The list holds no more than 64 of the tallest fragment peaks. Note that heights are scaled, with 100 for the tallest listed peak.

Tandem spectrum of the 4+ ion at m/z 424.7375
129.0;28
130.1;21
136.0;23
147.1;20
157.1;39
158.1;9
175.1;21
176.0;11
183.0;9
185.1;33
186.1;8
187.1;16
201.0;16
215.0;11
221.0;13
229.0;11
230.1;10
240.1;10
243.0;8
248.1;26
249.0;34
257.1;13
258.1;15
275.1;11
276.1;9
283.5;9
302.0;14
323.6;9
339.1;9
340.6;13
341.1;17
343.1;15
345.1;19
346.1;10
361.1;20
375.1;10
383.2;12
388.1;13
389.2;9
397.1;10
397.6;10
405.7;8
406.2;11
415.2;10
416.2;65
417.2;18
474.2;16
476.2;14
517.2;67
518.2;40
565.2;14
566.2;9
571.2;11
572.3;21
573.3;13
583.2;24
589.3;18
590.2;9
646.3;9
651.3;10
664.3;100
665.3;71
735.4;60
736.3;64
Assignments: 129.0 y1-H2O or b2^2 | 147.1 y1 | 240.1 b2-NH3 | 248.1 y2 | 257.1 b2 | 340.6 b6^2 | 343.1 a3 or y3-H2O | 361.1 y3 | 388.1 y7^2 or b7-H2O^2 | 397.1 b7^2 | 474.2 y4 | 565.2 b5-H2O | 571.2 y5-H2O | 572.3 y5-NH3 | 583.2 b5 | 589.3 y5 | 590.2 y5 iso1
ID: KKNPDPLQGEDLLTK (0.99)
Error: +0.3 ppm
Intensity explained: 21%
Backbone bonds with an ion: 9 of 14
Residues the ladder does not order: N3-D5, Q8-E10

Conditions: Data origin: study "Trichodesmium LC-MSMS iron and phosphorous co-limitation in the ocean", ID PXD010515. The specimen is from Trichodesmium erythraeum IMS101. Experimental condition: strain: IMS101. Enzyme used for proteolysis: trypsin. Tandem mass spectra were obtained on Orbitrap Fusion. Fragment m/z values are accurate only to about 0.5.